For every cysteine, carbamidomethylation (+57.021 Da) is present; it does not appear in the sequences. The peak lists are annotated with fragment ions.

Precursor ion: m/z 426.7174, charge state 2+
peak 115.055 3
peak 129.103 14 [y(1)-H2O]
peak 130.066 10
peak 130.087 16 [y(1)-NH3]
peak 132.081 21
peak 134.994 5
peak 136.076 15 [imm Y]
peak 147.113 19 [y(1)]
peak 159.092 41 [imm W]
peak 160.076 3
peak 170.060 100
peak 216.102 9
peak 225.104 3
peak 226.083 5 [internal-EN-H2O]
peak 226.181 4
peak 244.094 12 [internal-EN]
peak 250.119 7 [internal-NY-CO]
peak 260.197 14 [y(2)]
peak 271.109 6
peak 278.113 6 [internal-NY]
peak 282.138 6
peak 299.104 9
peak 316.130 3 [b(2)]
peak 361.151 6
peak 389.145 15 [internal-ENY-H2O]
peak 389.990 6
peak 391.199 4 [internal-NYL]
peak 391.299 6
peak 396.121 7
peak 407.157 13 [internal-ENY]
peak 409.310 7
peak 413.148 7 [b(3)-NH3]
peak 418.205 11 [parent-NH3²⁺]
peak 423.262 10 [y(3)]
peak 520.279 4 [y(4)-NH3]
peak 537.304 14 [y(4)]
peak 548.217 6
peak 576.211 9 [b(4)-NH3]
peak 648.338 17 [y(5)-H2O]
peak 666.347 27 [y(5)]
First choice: WENYLK, very strong, 99%
Mods: none; Precursor error: +2.9 ppm; Share of listed intensity explained: 56%; Bonds covered: 5 of 5; Neutral mass: 851.420 Da; Order not shown by the fragments: none

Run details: The sample was taken from Homo sapiens. Protein cleavage by trypsin. Fragmented using HCD.